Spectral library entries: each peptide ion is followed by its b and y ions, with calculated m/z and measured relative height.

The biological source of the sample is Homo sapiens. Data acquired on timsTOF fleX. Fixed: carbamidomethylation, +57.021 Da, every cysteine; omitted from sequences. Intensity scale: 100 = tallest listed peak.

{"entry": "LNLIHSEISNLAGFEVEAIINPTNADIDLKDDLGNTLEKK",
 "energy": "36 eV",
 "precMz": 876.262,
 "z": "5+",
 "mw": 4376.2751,
 "mass": [1362.738, 1320.690, 1256.169, 1234.679, 1220.650, 1164.108, 1132.584, 1121.595, 1107.566, 1082.586, 1050.545, 1026.044, 1017.557, 1007.552, 969.502, 951.494, 933.983, 920.520, 894.473, 819.928, 807.436, 681.872, 678.393, 630.843, 618.382, 617.843, 591.361, 561.301, 517.334],
 "ab": [18, 58, 38, 9, 46, 42, 19, 38, 55, 27, 63, 66, 29, 62, 40, 36, 7, 7, 10, 63, 26, 42, 24, 59, 40, 70, 59, 100, 18],
 "ion": ["b13", "y24^2+", "y23^2+", "b11", "y22^2+", "y21^2+", "y10", "b10", "y20^2+", "b20^2+", "y19^2+", "b19^2+", "y9", "b9", "b18^2+", "y17^2+", "b17^2+", "b8", "y16^2+", "b15^2+", "b7", "b13^2+", "b6", "y11^2+", "y5", "b11^2+", "b5", "b10^2+", "y4"]}

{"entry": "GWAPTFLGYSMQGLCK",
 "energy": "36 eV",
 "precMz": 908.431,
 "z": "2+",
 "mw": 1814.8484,
 "mass": [1509.719, 1501.718, 1404.665, 1303.617, 1156.549, 1043.465, 993.483, 986.443, 830.420, 823.380, 773.398, 736.348, 660.314, 605.308, 513.246, 477.249, 315.145, 307.143, 244.108],
 "ab": [12, 25, 39, 10, 28, 77, 43, 57, 61, 64, 78, 37, 49, 81, 51, 100, 51, 65, 75],
 "ion": ["b14", "y13", "y12", "y11", "y10", "y9", "b9", "y8", "b8", "y7", "b7", "y6", "b6", "y5", "b5", "y4", "b3", "y2", "b2"]}

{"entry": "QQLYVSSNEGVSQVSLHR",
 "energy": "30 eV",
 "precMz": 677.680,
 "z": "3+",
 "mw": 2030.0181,
 "mass": [1111.585, 1106.511, 982.543, 925.521, 920.447, 887.958, 831.416, 826.453, 749.884, 739.421, 719.372, 700.350, 656.834, 611.362, 533.272, 512.294, 370.214, 370.208, 312.178],
 "ab": [56, 47, 10, 42, 25, 65, 76, 31, 29, 77, 54, 100, 90, 55, 59, 65, 53, 55, 29],
 "ion": ["y10", "b10", "y9", "y8", "b8", "y16^2+", "y15^2+", "y7", "y14^2+", "y6", "b6", "y13^2+", "y12^2+", "y5", "b4", "y4", "y6^2+", "b3", "y2"]}